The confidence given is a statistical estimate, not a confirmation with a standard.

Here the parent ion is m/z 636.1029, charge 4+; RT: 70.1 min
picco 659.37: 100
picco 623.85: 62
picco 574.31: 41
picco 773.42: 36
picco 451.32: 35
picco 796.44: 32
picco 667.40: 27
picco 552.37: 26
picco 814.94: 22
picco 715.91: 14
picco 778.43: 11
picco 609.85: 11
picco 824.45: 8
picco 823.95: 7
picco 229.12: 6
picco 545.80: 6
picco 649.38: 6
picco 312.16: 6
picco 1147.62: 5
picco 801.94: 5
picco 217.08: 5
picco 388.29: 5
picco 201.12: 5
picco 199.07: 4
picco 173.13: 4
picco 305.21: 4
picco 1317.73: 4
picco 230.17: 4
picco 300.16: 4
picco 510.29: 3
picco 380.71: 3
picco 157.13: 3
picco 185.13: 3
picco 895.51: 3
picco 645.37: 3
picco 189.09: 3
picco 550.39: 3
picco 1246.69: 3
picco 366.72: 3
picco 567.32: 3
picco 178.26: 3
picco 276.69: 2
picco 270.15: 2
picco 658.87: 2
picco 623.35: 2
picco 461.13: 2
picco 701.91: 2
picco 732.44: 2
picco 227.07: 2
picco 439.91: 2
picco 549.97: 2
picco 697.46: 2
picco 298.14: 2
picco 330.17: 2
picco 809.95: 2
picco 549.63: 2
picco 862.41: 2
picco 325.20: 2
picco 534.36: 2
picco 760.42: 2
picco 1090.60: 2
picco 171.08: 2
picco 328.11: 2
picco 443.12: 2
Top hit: (tmtpro)-VRGDVGMAGVAIDTVEDTK(tmtpro)
Estimated confidence: 0.99
Theoretical neutral mass: 2540.3765 Da | Intensity explained: 88% | Bond coverage: 13 of 18 | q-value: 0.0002 | Protein: Methylmalonyl-CoA mutase, mitochondrial (Mmut, P16332) | Location: 151-169 | Organism: Mus musculus | Measured neutral mass: 2540.382 Da | Residues whose order the peaks leave open: V1-D4, V5-M7
Assignments: 659.37: b11++; 623.85: b10++; 574.31: b9++; 773.42: b13++; 451.32: y1+; 796.44: y4+; 667.40: y3+; 552.37: y2+; 814.94: b14-H2O++; 715.91: b12++; 778.43: y4-H2O+; 824.45: b14++ isotope; 823.95: b14++; 229.12: int. ID; 545.80: b8++; 649.38: y3-H2O+; 312.16: int. IDT-H2O; 1147.62: b9+; 217.08: int. DT; 201.12: int. TV; 199.07: int. DT-H2O; 173.13: int. TV-CO; 305.21: tag ion; 1317.73: b11+; 300.16: int. AID; 510.29: b7++; 157.13: int. AI-CO; 185.13: int. AI; 895.51: y5+; 189.09: int. DT-CO; 1246.69: b10+; 366.72: b4++; 276.69: y2++; 732.44: b4+; 330.17: int. IDT; 325.20: y3-H2O++; 534.36: y2-H2O+; 1090.60: b8+

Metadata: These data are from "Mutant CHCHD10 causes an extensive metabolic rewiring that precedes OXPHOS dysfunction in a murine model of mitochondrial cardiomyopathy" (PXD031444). The analysed material came from Mus musculus. Digestion was done with trypsin. Instrument and fragmentation method: Orbitrap Fusion Lumos, HCD.